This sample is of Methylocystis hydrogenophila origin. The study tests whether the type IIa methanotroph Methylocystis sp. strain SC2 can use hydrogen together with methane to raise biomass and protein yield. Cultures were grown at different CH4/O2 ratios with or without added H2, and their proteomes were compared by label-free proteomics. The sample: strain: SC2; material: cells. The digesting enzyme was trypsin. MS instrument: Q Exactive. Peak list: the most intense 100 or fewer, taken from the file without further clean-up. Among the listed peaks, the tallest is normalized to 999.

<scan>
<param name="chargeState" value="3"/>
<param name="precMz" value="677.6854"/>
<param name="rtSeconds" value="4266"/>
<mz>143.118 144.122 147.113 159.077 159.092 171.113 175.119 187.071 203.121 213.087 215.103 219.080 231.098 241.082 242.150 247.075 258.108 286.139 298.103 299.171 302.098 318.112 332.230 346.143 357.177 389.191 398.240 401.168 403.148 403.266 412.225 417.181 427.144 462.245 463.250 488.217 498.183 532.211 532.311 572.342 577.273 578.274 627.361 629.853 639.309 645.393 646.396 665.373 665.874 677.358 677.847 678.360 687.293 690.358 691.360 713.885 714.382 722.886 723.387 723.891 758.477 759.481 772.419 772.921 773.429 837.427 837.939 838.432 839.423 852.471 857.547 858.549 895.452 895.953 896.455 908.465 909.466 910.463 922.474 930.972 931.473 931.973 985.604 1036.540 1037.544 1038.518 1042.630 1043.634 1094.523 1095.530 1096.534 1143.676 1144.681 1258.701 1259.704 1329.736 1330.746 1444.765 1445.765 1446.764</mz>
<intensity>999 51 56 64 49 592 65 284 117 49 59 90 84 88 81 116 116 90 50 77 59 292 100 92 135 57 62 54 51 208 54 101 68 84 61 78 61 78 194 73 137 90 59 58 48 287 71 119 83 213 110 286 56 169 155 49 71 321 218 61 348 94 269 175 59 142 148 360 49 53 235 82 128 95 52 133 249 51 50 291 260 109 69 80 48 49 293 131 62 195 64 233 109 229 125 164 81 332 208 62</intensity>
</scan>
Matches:
#1 AVADMVDADTGQVILEAGKK: 99%
Intensity explained: 70%
Bond coverage: 17 of 19
From protein: DNA-directed RNA polymerase subunit beta (rpoB, A0ABX6EIZ4)
Location: 261-280
Marked peaks:
143.118 a2
144.122 a2 13C
147.113 y1
159.077 internal-TG
171.113 b2
187.071 internal-AD
215.103 internal-VD
219.080 internal-DM-28
242.150 b3
247.075 internal-DM
258.108 internal-EAG
286.139 internal-VAD
302.098 internal-DAD
318.112 internal-ADM
332.230 y3
346.143 internal-DMV
357.177 b4
398.240 internal-GQVI
401.168 internal-VDAD
403.148 internal-DADT
403.266 y4
417.181 internal-VADM
488.217 b5
532.311 y5
572.342 y11^2
629.853 y12^2
645.393 y6
646.396 y6 13C
665.373 y13^2
665.874 y13^2 13C
713.885 y14-18^2
714.382 y14-18^2 13C
722.886 y14^2
723.387 y14^2 13C
723.891 y14^2 13C2
758.477 y7
759.481 y7 13C
772.419 y15^2
772.921 y15^2 13C
773.429 y15^2 13C2
857.547 y8
858.549 y8 13C
895.452 y17^2
895.953 y17^2 13C
896.455 y17^2 13C2
930.972 y18^2
931.473 y18^2 13C
931.973 y18^2 13C2
985.604 y9
1042.630 y10
1043.634 y10 13C
1143.676 y11
1144.681 y11 13C
1258.701 y12
1259.704 y12 13C
1329.736 y13
1330.746 y13 13C
1444.765 y14
1445.765 y14 13C
1446.764 y14 13C2